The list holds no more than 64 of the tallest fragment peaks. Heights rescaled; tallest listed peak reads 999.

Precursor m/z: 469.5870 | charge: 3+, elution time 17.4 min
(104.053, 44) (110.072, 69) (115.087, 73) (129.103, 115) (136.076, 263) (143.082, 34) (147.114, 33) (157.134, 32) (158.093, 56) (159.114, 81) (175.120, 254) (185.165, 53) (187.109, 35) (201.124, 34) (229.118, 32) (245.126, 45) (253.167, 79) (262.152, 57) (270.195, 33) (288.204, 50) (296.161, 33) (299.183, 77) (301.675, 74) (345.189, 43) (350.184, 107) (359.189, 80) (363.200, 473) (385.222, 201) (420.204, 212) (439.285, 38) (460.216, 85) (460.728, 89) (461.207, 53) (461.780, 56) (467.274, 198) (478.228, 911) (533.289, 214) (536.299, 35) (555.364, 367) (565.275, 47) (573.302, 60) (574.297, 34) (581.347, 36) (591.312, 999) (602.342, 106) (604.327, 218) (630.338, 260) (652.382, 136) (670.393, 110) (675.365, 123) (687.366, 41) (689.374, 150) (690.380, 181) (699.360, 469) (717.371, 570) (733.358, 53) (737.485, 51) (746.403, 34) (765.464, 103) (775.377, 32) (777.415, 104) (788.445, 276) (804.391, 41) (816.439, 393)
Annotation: 175.12 y1 +R | 262.15 y2 +S | 363.20 y3 +T | 478.23 y4 +D | 591.31 y5 +L | 296.16 y5++ | 690.38 y6 +V | 777.42 y7 +S | 143.08 b2 +AA | 299.18 b3 +R | 467.27 b5 +PA | 630.34 b6 +Y | 717.37 b7 +S | 359.19 b7++ | 816.44 b8 +V | 573.30 b11++ +LDT | 158.09 y1-NH3 | 245.13 y2-NH3 | 345.19 y3-H2O | 460.22 y4-H2O | 699.36 b7-H2O | 350.18 b7-H2O++ | 115.09 a2 | 602.34 a6 | 689.37 a7 | 788.45 a8 | 159.11 internal-SV-CO | 187.11 internal-SV | 201.12 internal-LD-CO | 229.12 internal-LD | 136.08 imm Y
Likeliest peptide: AARPAYSVLDTSR
P(correct): 0.99
Lower-ranked matches: -
Molecular formula: C60H99N19O20
Calculated mass: 1405.7314 Da
Precursor error: +5.5 ppm
Intensity explained: 69%
Order not shown by the fragments: P4-A5

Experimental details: Organisms in this study: Nitratidesulfovibrio vulgaris str. Hildenborough and Methanococcus maripaludis S2. Experimental condition: material: whole cells; medium: CCMA medium, anaerobic, 37 °C; time: stationary phase. Digested with trypsin. Setup: Orbitrap Exploris 480, HCD.